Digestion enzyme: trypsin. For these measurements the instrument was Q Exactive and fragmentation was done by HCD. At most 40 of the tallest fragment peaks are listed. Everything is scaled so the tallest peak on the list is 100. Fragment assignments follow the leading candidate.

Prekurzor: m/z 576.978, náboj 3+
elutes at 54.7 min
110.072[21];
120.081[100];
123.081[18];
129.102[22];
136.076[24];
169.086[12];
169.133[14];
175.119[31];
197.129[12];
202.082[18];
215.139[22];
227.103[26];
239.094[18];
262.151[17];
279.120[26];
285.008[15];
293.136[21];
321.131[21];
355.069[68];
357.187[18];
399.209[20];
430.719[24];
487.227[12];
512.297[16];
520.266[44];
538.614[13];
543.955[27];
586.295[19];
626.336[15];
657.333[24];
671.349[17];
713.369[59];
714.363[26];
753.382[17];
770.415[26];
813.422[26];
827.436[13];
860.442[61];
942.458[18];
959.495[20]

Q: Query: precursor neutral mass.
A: 1727.912 Da, the result of (m/z minus 1.00728) times 3.

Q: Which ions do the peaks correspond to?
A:
m/z 175.119: y1+ +R
m/z 262.151: y2+ +S
m/z 399.209: y3+ +H
m/z 512.297: y4+ +L
m/z 626.336: y5+ +N
m/z 713.369: y6+ +S
m/z 357.187: y6++
m/z 860.442: y7+ +F
m/z 430.719: y7++
m/z 959.495: y8+ +V
m/z 543.955: y14+++
m/z 197.129: b2+ +VP
m/z 586.295: b5+ +FNQ
m/z 657.333: b6+ +A
m/z 770.415: b7+ +L
m/z 753.382: b7-NH3+
m/z 169.133: a2+
m/z 202.082: SN internal
m/z 487.227: PFNQ internal
m/z 671.349: PFNQAL internal
m/z 110.072: H immonium
m/z 120.081: F immonium

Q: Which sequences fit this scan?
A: VPFNQALVFSNLHSR [high]